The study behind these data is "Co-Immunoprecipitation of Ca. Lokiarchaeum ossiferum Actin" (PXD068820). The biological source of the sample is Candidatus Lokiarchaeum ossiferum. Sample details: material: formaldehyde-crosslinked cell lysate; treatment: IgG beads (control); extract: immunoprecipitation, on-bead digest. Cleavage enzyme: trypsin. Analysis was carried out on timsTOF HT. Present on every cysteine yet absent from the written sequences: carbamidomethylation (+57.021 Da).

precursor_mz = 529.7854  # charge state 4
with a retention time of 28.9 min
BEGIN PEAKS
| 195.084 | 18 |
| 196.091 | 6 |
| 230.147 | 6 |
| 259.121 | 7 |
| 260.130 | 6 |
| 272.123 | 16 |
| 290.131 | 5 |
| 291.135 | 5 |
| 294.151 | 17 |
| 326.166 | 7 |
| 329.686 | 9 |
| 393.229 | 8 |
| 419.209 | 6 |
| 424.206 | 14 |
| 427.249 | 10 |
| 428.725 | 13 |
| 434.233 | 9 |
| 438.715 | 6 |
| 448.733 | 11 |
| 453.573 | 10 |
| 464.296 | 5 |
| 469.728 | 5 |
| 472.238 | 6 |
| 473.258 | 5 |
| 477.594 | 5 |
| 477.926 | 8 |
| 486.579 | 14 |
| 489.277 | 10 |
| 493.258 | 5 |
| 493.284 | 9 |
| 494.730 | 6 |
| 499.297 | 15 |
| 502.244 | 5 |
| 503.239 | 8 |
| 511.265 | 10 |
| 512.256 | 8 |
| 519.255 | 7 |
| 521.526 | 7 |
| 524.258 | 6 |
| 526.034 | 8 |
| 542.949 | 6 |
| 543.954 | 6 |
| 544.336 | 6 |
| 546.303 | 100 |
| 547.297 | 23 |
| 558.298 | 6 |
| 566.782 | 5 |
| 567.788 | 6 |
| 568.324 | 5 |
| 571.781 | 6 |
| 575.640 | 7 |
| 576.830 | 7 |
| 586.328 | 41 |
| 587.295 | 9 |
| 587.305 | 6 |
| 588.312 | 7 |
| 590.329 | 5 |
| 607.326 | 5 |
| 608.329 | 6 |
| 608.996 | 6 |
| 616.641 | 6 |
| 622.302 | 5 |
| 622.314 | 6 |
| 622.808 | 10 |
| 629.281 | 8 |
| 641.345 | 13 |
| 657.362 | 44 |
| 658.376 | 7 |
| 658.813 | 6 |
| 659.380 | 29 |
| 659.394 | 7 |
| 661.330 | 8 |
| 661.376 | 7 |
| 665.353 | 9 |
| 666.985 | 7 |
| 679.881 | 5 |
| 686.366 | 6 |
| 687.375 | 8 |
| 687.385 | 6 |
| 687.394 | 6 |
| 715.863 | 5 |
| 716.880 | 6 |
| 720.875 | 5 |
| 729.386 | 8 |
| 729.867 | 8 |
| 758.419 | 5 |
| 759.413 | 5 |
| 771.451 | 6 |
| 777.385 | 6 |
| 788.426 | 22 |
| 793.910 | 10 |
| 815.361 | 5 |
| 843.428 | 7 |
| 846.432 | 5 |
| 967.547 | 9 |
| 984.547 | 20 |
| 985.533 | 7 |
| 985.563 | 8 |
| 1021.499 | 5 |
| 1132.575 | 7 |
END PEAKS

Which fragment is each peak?
195.084 -> b2; 294.151 -> b3; 393.229 -> b4; 473.258 -> internal-HVVH; 477.594 -> y14+++; 477.926 -> y14+++ 13C; 486.579 -> b14+++; 489.277 -> y5; 546.303 -> y6; 566.782 -> b11++; 576.830 -> y12-NH3++; 587.305 -> b6; 608.329 -> y18+++; 641.345 -> y19+++; 658.376 -> a7; 659.380 -> y7; 686.366 -> b7; 715.863 -> y14++; 777.385 -> b15-NH3++; 788.426 -> y8; 793.910 -> y16++; 984.547 -> y10; 1132.575 -> b11

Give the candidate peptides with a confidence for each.
GHVVHGVCTGKPVEIGGSLGR (confident, 99%)

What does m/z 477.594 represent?
Identity of m/z 477.594: y14+++ - the last 14 residues (CTGKPVEIGGSLGR), charge 3+.